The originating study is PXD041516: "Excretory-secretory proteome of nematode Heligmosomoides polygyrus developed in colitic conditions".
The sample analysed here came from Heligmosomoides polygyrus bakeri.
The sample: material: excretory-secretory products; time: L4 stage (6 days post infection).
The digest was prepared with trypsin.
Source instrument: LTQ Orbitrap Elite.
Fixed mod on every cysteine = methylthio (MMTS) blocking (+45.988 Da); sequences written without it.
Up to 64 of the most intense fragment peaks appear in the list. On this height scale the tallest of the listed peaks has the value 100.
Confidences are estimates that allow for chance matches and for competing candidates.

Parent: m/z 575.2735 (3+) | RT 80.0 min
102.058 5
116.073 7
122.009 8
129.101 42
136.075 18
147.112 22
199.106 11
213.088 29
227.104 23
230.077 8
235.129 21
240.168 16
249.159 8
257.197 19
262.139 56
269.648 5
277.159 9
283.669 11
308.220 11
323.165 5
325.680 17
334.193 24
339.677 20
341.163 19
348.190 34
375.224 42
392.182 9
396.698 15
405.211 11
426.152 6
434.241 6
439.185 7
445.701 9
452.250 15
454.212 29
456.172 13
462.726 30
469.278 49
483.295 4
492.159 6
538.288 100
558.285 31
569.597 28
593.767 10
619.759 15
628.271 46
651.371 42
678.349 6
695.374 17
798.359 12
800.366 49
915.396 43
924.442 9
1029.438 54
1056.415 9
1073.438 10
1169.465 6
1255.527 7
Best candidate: KKPDPENDCIYLDK (prob. 99%)
Modifications: only the fixed ones; Calculated mass: 1722.7957 Da; Precursor mass error: +1.7 ppm; Protein's organism: Heligmosomoides polygyrus; Measured neutral mass: 1722.799 Da
Annotation:
147.11 → y1 +K
262.14 → y2 +D
375.22 → y3 +L
538.29 → y4 +Y
269.65 → y4^2
651.37 → y5 +I
800.37 → y6 +C
915.40 → y7 +D
1029.44 → y8 +N
1255.53 → y10 +PE
628.27 → y10^2
798.36 → y13^2 +KPD
257.20 → b2 +KK
129.10 → b2^2
469.28 → b4 +PD
283.67 → b5^2 +P
695.37 → b6 +E
348.19 → b6^2
405.21 → b7^2 +N
924.44 → b8 +D
462.73 → b8^2
1073.44 → b9 +C
593.77 → b10^2 +I
619.76 → y10-NH3^2
240.17 → b2-NH3
452.25 → b4-NH3
678.35 → b6-NH3
339.68 → b6-NH3^2
396.70 → b7-NH3^2
454.21 → b8-NH3^2
1056.42 → b9-NH3
569.60 → p-NH3^3
199.11 → PE-CO internal
213.09 → PD internal
227.10 → PE internal
230.08 → ND internal
392.18 → YLD internal
426.15 → CIY internal
439.19 → PDPE internal
456.17 → DPEN internal
492.16 → NDCI internal
136.08 → imm. Y